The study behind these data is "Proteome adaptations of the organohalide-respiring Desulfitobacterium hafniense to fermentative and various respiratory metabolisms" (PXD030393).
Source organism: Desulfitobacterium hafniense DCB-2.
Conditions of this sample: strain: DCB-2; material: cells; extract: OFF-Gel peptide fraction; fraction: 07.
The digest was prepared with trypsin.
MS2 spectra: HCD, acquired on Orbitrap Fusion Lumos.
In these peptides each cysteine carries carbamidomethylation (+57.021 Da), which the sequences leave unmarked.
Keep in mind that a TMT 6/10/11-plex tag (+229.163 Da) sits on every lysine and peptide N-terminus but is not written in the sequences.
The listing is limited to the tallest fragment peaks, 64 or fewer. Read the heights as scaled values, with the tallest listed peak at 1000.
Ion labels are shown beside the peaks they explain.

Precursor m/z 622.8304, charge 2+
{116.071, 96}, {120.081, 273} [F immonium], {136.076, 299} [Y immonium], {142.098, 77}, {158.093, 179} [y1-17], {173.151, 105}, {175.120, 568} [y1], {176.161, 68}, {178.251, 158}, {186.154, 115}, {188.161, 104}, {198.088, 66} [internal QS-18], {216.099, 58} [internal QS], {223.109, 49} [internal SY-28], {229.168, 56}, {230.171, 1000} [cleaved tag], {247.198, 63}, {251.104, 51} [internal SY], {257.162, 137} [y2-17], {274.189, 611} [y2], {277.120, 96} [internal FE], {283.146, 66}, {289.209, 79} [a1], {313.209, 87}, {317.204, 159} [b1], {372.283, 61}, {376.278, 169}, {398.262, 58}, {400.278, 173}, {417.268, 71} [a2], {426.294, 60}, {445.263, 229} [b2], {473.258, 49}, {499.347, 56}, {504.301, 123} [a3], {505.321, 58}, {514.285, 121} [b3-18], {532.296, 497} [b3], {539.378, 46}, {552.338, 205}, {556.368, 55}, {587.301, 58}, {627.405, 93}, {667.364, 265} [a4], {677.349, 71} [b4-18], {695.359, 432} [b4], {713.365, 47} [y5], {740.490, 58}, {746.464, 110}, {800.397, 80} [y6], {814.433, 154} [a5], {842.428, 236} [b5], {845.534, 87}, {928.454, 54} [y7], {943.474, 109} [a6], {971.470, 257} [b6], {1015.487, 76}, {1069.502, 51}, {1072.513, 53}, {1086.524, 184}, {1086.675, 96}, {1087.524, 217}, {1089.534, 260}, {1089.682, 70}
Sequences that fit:
#1 SQSYFEVR, probability 0.99
Mods: only the fixed ones; Molecular formula: C53[13C]4H86N13[15N]O17; Error: +5.0 ppm; Intensity explained: 65%; Cleavages seen: 7 of 7; Organism: Desulfitobacterium hafniense; Observed mass: 1243.646 Da; Termini: one end was not made by the enzyme